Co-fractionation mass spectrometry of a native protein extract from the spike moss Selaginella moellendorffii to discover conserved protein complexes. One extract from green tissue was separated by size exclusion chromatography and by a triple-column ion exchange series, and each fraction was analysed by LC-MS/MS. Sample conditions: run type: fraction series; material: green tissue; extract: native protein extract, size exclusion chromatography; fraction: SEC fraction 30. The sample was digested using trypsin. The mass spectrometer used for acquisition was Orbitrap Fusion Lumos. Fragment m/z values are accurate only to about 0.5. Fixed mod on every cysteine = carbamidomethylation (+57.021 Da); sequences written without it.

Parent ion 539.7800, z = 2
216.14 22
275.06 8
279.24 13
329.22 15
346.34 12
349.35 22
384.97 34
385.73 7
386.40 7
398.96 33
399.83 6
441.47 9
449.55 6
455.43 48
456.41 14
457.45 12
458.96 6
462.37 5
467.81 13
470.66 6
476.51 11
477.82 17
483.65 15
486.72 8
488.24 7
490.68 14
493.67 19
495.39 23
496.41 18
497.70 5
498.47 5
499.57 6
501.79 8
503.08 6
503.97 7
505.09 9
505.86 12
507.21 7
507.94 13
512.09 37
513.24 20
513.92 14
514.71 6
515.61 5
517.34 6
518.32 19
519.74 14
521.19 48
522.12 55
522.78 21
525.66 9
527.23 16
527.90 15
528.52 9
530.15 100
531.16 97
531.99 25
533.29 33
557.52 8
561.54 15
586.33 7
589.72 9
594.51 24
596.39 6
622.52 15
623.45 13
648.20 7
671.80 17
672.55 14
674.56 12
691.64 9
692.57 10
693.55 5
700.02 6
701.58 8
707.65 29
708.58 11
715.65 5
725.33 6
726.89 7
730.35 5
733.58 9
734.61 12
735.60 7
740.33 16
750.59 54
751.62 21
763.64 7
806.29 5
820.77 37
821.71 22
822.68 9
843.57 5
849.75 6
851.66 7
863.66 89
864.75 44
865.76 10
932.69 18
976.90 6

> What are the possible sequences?
SQLQEFAQK, 0.99

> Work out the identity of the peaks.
{"y7+": 863.66, "y6+": 750.59, "y7+ isotope": 864.75, "b2+": 216.14, "y6+ isotope": 751.62, "b8+": 932.69, "b3+": 329.22, "y5+": 622.52, "y3+": 346.34, "b6+": 733.58, "b5+": 586.33, "b6-H2O+": 715.65}